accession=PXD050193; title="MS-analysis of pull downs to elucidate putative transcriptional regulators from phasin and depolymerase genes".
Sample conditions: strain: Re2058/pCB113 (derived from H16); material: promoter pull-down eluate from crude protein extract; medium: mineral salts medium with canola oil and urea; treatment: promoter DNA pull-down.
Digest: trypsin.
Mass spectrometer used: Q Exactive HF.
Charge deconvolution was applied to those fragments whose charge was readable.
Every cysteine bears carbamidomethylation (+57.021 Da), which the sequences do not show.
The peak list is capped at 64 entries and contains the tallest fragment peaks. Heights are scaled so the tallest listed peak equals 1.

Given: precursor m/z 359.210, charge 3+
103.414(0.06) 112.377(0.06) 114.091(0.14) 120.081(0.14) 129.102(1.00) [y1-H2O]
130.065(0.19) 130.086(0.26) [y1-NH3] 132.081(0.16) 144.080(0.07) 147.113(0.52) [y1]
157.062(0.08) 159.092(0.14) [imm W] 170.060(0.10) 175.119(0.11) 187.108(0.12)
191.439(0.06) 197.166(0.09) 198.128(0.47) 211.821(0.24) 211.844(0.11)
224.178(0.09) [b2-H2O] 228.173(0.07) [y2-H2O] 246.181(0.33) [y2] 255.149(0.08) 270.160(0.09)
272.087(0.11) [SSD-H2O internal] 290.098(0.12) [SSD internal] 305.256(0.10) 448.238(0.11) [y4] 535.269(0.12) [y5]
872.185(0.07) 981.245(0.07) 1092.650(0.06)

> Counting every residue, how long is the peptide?
9 residues long.

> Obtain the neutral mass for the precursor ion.
The value is 1074.608 Da, the product of (m/z − 1.00728) and 3.

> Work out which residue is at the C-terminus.
Lysine, K.

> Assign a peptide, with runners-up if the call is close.
1. KIWLSSDVK	confident, 99%

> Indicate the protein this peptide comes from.
OmpW family protein (ompW2, Q0K538), residues 182 to 190.

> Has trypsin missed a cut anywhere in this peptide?
Yes, 1; the enzyme did not cut after K1.

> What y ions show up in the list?
y1, y2, y4 and y5.

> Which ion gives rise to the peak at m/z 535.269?
The m/z 535.269 peak is y5, meaning the last 5 residues (SSDVK), charge 1+.